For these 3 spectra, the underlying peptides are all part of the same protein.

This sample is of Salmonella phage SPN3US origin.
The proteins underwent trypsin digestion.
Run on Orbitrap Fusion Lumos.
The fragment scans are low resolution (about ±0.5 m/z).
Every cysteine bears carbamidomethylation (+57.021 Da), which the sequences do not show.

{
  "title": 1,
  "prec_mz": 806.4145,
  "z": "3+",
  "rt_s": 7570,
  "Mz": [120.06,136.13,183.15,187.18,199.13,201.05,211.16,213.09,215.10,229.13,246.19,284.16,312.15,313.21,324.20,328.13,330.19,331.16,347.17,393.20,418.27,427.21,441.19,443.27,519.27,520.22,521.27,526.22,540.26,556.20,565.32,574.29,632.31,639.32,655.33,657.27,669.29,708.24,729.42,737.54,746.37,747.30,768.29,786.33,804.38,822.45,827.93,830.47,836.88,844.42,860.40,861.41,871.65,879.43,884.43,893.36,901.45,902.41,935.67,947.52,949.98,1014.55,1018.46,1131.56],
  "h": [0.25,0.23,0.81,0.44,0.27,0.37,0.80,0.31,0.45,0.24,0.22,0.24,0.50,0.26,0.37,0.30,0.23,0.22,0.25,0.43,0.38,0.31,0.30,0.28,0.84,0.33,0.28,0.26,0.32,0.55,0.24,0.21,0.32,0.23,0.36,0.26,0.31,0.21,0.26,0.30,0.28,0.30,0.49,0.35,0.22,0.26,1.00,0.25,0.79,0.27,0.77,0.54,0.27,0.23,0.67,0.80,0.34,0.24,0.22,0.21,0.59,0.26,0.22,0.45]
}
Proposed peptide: LTPDVMLTSIEEDINNLTATAR (high)
Explained peaks: 246.19 y2, 347.17 y3, 418.27 y4, 519.27 y5, 632.31 y6, 746.37 y7, 860.40 y8, 215.10 b2, 312.15 b3, 427.21 b4, 526.22 b5, 657.27 b6, 836.88 b15²⁺, 893.36 b16²⁺, 949.98 b17²⁺, 229.13 y2-NH3, 330.19 y3-NH3, 729.42 y7-NH3, 639.32 b6-H2O, 884.43 b16-H2O²⁺, 187.18 a2, 284.16 a3, 520.22 y5+i, 861.41 y8+i

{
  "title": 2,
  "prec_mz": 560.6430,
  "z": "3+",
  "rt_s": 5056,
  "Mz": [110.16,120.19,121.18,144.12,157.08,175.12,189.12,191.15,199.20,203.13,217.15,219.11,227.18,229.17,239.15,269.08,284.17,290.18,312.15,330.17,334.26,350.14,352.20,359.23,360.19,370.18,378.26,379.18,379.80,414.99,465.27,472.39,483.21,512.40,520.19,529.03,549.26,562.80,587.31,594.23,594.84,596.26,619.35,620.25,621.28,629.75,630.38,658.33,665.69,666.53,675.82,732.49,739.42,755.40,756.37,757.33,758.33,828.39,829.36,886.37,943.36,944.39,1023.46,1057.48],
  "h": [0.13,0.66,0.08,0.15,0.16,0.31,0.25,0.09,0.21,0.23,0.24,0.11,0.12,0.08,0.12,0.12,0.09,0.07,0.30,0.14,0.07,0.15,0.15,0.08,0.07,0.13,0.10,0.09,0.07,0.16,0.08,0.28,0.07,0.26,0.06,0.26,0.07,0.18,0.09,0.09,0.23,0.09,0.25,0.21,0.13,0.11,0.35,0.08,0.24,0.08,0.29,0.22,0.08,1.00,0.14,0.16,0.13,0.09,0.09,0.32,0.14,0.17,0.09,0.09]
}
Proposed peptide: DTLLLTHMPADLLAR (high)
Explained peaks: 175.12 y1, 359.23 y3, 472.39 y4, 587.31 y5, 658.33 y6, 755.40 y7, 378.26 y7²⁺, 886.37 y8, 1023.46 y9, 562.80 y10²⁺, 619.35 y11²⁺, 675.82 y12²⁺, 732.49 y13²⁺, 217.15 b2, 330.17 b3, 157.08 y1-H2O, 229.17 y2-NH3, 312.15 b3-H2O, 189.12 a2, 110.16 immonium H, 756.37 y7+i

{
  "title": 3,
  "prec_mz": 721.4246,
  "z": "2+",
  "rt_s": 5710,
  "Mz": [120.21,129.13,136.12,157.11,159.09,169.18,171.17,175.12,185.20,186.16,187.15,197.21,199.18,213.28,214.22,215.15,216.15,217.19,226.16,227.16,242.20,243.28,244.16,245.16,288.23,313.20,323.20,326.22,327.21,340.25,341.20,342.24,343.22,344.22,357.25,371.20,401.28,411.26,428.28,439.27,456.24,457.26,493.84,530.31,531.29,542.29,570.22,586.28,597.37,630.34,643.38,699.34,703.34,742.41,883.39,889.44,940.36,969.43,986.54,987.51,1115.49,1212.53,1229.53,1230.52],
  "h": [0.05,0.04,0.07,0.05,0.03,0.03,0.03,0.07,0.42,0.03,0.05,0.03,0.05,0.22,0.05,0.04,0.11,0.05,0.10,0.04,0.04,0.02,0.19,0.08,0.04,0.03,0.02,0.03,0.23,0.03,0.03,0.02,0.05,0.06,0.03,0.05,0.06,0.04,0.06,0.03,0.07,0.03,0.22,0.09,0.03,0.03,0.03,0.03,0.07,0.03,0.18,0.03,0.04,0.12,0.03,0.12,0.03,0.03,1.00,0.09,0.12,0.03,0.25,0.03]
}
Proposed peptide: LVNEPFVIELLR (high)
Explained peaks: 175.12 y1, 288.23 y2, 401.28 y3, 530.31 y4, 643.38 y5, 742.41 y6, 889.44 y7, 986.54 y8, 493.84 y8²⁺, 1115.49 y9, 1229.53 y10, 213.28 b2, 327.21 b3, 456.24 b4, 157.11 y1-H2O, 439.27 b4-NH3, 185.20 a2, 428.28 a4, 457.26 b4+i, 531.29 y4+i, 987.51 y8+i, 1230.52 y10+i

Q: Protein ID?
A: Uncharacterized protein (SPN3US_0028, G5DEC1).

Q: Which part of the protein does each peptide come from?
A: LTPDVMLTSIEEDINNLTATAR (69-90), DTLLLTHMPADLLAR (165-179), LVNEPFVIELLR (263-274).

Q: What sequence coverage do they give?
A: 18% of the sequence (49 out of 278 residues).